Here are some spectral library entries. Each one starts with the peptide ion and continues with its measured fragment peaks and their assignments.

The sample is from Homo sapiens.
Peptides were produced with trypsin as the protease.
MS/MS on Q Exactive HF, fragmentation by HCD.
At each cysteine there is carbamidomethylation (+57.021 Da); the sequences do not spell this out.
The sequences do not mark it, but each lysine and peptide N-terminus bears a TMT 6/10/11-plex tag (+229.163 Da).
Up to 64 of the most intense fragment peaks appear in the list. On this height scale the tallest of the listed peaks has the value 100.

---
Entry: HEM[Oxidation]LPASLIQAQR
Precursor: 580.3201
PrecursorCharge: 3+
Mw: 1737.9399
mz: [110.072, 116.071, 141.102, 158.093, 169.097, 173.129, 173.150, 175.119, 184.118, 200.103, 208.226, 230.170, 230.176, 234.642, 238.119, 242.150, 248.181, 248.187, 248.639, 256.129, 269.125, 276.161, 286.151, 290.158, 322.157, 332.703, 333.215, 339.234, 341.218, 351.203, 357.188, 361.210, 364.702, 367.229, 369.213, 374.215, 376.276, 378.699, 444.248, 484.263, 485.247, 496.272, 502.273, 505.319, 511.308, 537.306, 548.317, 615.357, 643.307, 652.386, 664.398, 692.393, 720.358, 728.397, 728.441, 735.424, 756.391, 815.473, 866.462, 886.510, 937.502, 938.501, 940.511, 983.563]
intensity: [16, 7, 18, 8, 19, 6, 9, 33, 11, 8, 11, 90, 10, 12, 19, 9, 12, 7, 48, 15, 8, 7, 12, 26, 87, 15, 9, 13, 6, 10, 7, 11, 13, 62, 9, 15, 23, 16, 7, 7, 9, 78, 31, 6, 13, 10, 100, 38, 51, 8, 15, 17, 7, 15, 15, 21, 30, 44, 8, 32, 19, 26, 19, 44]
ion: ["immonium H", null, "internal PA-CO", "y(1)-NH3", "internal PA", null, null, "y(1)", "b(1)²⁺", "internal QA", null, "intact tag", null, null, "internal PAS-H2O", "internal IQ", null, null, "b(2)²⁺", "internal PAS", null, null, "y(2)-NH3", null, "b(3)²⁺", null, null, "a(1)", null, null, "y(3)-NH3", null, null, "b(1)", "internal LPAS", "y(3)", null, "b(4)²⁺", null, "y(4)-H2O", "y(4)-NH3", "b(2)", "y(4)", null, null, null, null, "y(5)", "b(3)", null, null, "b(4)-CH4SO", null, "a(4)", "y(6)", null, "b(4)", "y(7)", null, "y(8)", null, null, null, "y(9)"]
Reliability: 0.99

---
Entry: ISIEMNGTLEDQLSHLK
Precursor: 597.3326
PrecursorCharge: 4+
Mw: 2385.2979
mz: [110.072, 120.081, 133.061, 136.076, 167.081, 169.134, 172.072, 173.128, 173.150, 187.144, 197.129, 210.087, 215.139, 225.098, 227.066, 228.098, 230.170, 230.176, 238.082, 243.134, 244.093, 246.091, 251.150, 254.150, 255.109, 305.161, 313.713, 315.259, 338.182, 343.254, 355.125, 357.177, 357.229, 358.161, 369.122, 373.136, 376.276, 402.291, 412.276, 430.286, 468.795, 469.285, 477.801, 489.360, 515.376, 525.360, 535.313, 543.371, 590.830, 599.835, 626.419, 644.418, 656.378, 671.409, 672.413, 695.440, 713.451, 757.448, 803.453, 820.480, 826.535, 917.498, 937.567, 1069.619]
intensity: [19, 7, 5, 4, 7, 5, 5, 3, 3, 11, 5, 5, 10, 9, 7, 4, 42, 4, 5, 9, 14, 3, 4, 4, 4, 4, 13, 15, 5, 27, 9, 3, 8, 4, 4, 7, 68, 6, 12, 69, 4, 5, 4, 66, 18, 11, 5, 43, 3, 8, 31, 20, 4, 4, 100, 4, 46, 3, 17, 5, 14, 4, 4, 4]
ion: ["immonium H", null, null, null, null, null, "internal NG", null, null, "internal TL-CO", "internal TL-H2O", null, "internal TL", "internal SH", null, null, "intact tag", null, null, "internal IE", "internal DQ", "internal MN", "internal HL", null, null, null, "y(3)²⁺", "a(1)", "internal LSH", "b(1)", "internal EDQ-H2O", "internal DQL", "y(4)²⁺", "internal LED", null, "internal EDQ", "y(1)", "a(2)", "b(2)-H2O", "b(2)", "y(6)-H2O²⁺", "y(6)-NH3²⁺", "y(6)²⁺", "y(2)", "a(3)", "b(3)-H2O", "y(7)²⁺", "b(3)", "y(8)-H2O²⁺", "y(8)²⁺", "y(3)", "a(4)", "y(9)²⁺", null, "b(4)", "y(4)-H2O", "y(4)", null, "b(5)", null, "y(5)", "b(6)", "y(6)-NH3", "y(7)"]
Reliability: 0.99

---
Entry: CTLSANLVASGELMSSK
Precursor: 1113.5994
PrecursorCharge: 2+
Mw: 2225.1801
mz: [110.072, 110.652, 138.055, 144.066, 168.066, 173.150, 175.119, 176.160, 186.153, 188.160, 204.087, 208.481, 208.488, 230.170, 230.176, 248.181, 248.187, 273.119, 274.092, 274.103, 299.191, 362.206, 376.276, 386.204, 390.201, 400.239, 447.222, 458.225, 463.254, 463.307, 473.238, 491.249, 532.311, 550.340, 560.307, 576.338, 586.323, 604.333, 663.370, 673.354, 681.381, 691.364, 734.408, 744.391, 762.403, 794.464, 831.422, 848.450, 876.445, 878.437, 923.505, 945.539, 961.534, 980.530, 989.529, 1060.603, 1067.562, 1088.596, 1121.590, 1138.599, 1159.637, 1237.665, 1350.747, 1623.862]
intensity: [4, 3, 32, 3, 8, 7, 3, 4, 9, 7, 9, 18, 7, 100, 5, 6, 4, 5, 8, 4, 3, 30, 21, 3, 43, 4, 11, 3, 19, 27, 5, 39, 3, 29, 5, 11, 5, 37, 14, 9, 20, 40, 6, 7, 24, 15, 4, 9, 58, 5, 4, 3, 8, 13, 39, 3, 16, 14, 3, 16, 6, 6, 4, 4]
ion: [null, null, null, null, null, null, null, null, null, null, null, null, null, "intact tag", null, null, null, "internal SAN", null, "internal SGE", null, "a(1)", "y(1)", "internal LSAN", "b(1)", null, null, null, "a(2)", "y(2)", "b(2)-H2O", "b(2)", null, "y(3)", null, "a(3)", "b(3)-H2O", "b(3)", "y(4)-H2O", "b(4)-H2O", "y(4)", "b(4)", "a(5)", "b(5)-H2O", "b(5)", "y(5)", null, "a(6)", "b(6)", null, "y(6)", null, "a(7)", "y(7)", "b(7)", "a(8)", "y(8)", "b(8)", null, "y(9)", "b(9)", "y(10)", "y(11)", null]
Reliability: 0.99

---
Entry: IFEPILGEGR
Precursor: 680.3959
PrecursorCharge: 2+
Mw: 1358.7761
mz: [110.072, 112.087, 115.087, 116.071, 120.081, 133.043, 136.076, 158.093, 167.081, 172.108, 173.150, 175.119, 176.166, 183.149, 185.127, 186.153, 187.072, 188.160, 211.144, 215.114, 229.167, 230.170, 230.176, 232.141, 248.181, 258.091, 277.118, 315.259, 324.228, 343.254, 345.196, 374.171, 376.276, 384.296, 385.207, 396.292, 401.178, 418.205, 462.327, 490.323, 499.326, 503.340, 514.262, 515.309, 531.289, 537.851, 569.357, 583.355, 591.371, 595.455, 619.366, 716.418, 724.399, 741.425, 801.508, 829.503, 870.462, 1017.537, 1130.621, 1187.642, 1201.645, 1202.659, 1204.666, 1205.666]
intensity: [14, 6, 9, 6, 20, 5, 18, 16, 4, 5, 7, 24, 4, 19, 8, 8, 5, 5, 16, 9, 4, 100, 21, 32, 7, 5, 7, 25, 5, 29, 4, 4, 9, 6, 7, 5, 4, 5, 5, 19, 4, 20, 5, 6, 6, 5, 9, 12, 11, 4, 40, 14, 7, 44, 7, 15, 4, 21, 6, 5, 7, 9, 6, 26]
ion: [null, "immonium R-NH3", null, null, "immonium F", null, null, "y(1)-NH3", null, null, null, "y(1)", null, "internal PI-CO", null, null, "internal GE", null, "internal PI", "y(2)-NH3", null, "intact tag", null, "y(2)", null, null, "internal FE", "a(1)", "internal PIL", "b(1)", null, "internal FEP", null, null, null, null, "y(4)-NH3", "y(4)", "a(2)", "b(2)", null, null, "y(5)-NH3", null, "y(5)", null, null, null, "a(3)", null, "b(3)", "b(4)", "y(7)-NH3", "y(7)", "a(5)", "b(5)", "y(8)", "y(9)", null, null, null, null, null, null]
Reliability: 0.99

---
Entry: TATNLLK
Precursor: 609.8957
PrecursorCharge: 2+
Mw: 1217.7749
mz: [110.072, 133.043, 158.092, 173.150, 175.119, 175.156, 176.160, 185.127, 186.153, 188.160, 200.139, 216.098, 229.167, 230.170, 230.177, 248.181, 248.187, 285.010, 287.135, 287.192, 301.243, 303.223, 329.182, 329.238, 331.218, 374.260, 376.276, 400.276, 402.256, 457.297, 459.276, 475.308, 485.292, 489.360, 503.303, 542.386, 570.382, 573.321, 587.882, 589.352, 599.336, 600.890, 602.444, 617.346, 639.404, 702.436, 716.487, 730.431, 817.535, 819.415, 843.514, 861.524, 888.572, 890.452, 931.487, 989.620, 1043.642, 1060.560, 1060.658, 1061.557, 1061.656, 1063.568, 1063.666, 1064.565]
intensity: [9, 6, 5, 8, 17, 6, 9, 4, 7, 11, 4, 3, 3, 100, 10, 9, 3, 3, 3, 6, 12, 12, 3, 8, 20, 7, 43, 5, 14, 11, 4, 4, 2, 26, 12, 3, 10, 3, 4, 6, 5, 3, 11, 47, 3, 15, 8, 27, 8, 4, 11, 3, 8, 9, 5, 6, 3, 7, 13, 9, 19, 6, 13, 14]
ion: [null, null, null, null, null, null, null, null, null, null, null, null, null, "intact tag", null, null, null, null, "internal ATN", null, null, "a(1)", "internal TNL", null, "b(1)", "a(2)", "y(1)", null, "b(2)", null, null, "a(3)", "b(3)-H2O", "y(2)", "b(3)", null, null, null, null, "a(4)", "b(4)-H2O", "p-H2O²⁺", "y(3)", "b(4)", null, "a(5)", "y(4)", "b(5)", "y(5)", null, "b(6)", null, "y(6)", null, null, null, null, null, null, null, null, null, null, null]
Reliability: 0.85
Alternatives: TATNIIK: 0.10